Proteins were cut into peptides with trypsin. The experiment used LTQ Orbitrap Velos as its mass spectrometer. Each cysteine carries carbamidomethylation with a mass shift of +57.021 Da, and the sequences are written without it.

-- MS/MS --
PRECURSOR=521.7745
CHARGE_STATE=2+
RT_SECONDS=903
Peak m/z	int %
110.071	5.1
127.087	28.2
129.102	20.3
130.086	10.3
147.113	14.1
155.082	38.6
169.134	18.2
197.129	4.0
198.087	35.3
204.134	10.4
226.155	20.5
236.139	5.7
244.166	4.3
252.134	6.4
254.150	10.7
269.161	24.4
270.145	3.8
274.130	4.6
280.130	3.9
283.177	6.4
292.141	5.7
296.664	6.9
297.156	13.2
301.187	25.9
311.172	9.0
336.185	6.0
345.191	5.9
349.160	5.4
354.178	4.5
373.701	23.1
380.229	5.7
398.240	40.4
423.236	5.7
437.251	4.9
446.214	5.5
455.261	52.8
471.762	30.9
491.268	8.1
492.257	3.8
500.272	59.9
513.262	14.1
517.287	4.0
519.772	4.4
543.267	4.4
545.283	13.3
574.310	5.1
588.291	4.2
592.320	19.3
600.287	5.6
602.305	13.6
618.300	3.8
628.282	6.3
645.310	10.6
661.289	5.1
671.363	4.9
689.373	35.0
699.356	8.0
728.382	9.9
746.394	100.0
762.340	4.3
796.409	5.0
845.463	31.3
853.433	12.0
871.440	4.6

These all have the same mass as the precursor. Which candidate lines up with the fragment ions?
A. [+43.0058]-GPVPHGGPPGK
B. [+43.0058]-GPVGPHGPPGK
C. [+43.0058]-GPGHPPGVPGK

B
b and y ion matches: 14 for A, 19 for B and 7 for C.

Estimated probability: 0.90
Fragment ions: y1+ +K 147.113, y2+ +G 204.134, y3+ +P 301.187, y4+ +P 398.240, y5+ +G 455.261, y6+ +H 592.320, y6++ 296.664, y7+ +P 689.373, y7++ 345.191, y8+ +G 746.394, y8++ 373.701, y9+ +V 845.463, y9++ 423.236, y10++ +P 471.762, b2+ +[+43.0058]-GP 198.087, b3+ +V 297.156, b4+ +G 354.178, b6+ +PH 588.291, b7+ +G 645.310, y1-H2O+ 129.102, y1-NH3+ 130.086, y3-H2O+ 283.177, y4-H2O+ 380.229, a3+ 269.161, precursor-NH3++ 513.262, int GP-CO 127.087, int GP 155.082, int PV-CO 169.134, int PV 197.129, int GPP 252.134, int PVG 254.150, int GPH 292.141, int GPHG 349.160, int PHGPPG 543.267, int PVGPHG 545.283, immonium H 110.071